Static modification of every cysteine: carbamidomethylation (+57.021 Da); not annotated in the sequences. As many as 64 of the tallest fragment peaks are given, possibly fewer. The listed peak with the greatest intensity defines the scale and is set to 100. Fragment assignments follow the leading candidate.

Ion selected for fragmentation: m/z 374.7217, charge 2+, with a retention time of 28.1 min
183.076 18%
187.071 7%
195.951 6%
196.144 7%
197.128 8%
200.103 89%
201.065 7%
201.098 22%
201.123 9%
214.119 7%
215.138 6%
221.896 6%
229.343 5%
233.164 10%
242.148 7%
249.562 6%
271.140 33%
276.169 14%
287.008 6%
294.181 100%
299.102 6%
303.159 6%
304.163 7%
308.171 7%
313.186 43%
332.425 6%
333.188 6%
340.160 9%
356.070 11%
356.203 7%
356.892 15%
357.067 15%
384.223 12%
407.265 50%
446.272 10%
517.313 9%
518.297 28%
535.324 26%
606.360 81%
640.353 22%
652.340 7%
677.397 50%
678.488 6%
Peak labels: 294.181 is y2 +FK, 407.265 is y3 +I, 535.324 is y4 +Q, 606.360 is y5 +A, 677.397 is y6 +A, 214.119 is b3 +AAA, 276.169 is y2-18, 517.313 is y4-18, 518.297 is y4-17, 200.103 is internal AQ, 271.140 is internal AAQ, 313.186 is internal AQI, 384.223 is internal AAQI
Best match: AAAQIFK
P(correct): 0.99
Precursor mass error: +1.2 ppm | Explained intensity: 67% | Source protein: Uncharacterized protein (CTHT_0030690, G0S448) | Species: Chaetomium thermophilum | Stretches of unproven order: F6-K7
Further peaks fit a co-eluting peptide: LAGEIGHLGTR (3+, m/z 375.21): 242.148 is b3, 333.188 is y3, 446.272 is y4, 640.353 is y6

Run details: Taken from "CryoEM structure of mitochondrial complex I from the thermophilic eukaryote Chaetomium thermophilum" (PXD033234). Species: Thermochaetoides thermophila. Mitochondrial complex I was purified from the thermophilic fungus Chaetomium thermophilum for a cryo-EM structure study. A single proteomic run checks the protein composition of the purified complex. Purified complex I reduced with TCEP, alkylated with IAA, digested on S-Trap, C18 desalted; nanoLC on 50 cm C18 column, 45 min gradient, Orbitrap Fusion Lumos data-dependent HCD. Sample details: material: purified mitochondrial complex I. Protease for the digest: trypsin. Measured on Orbitrap Fusion Lumos (HCD).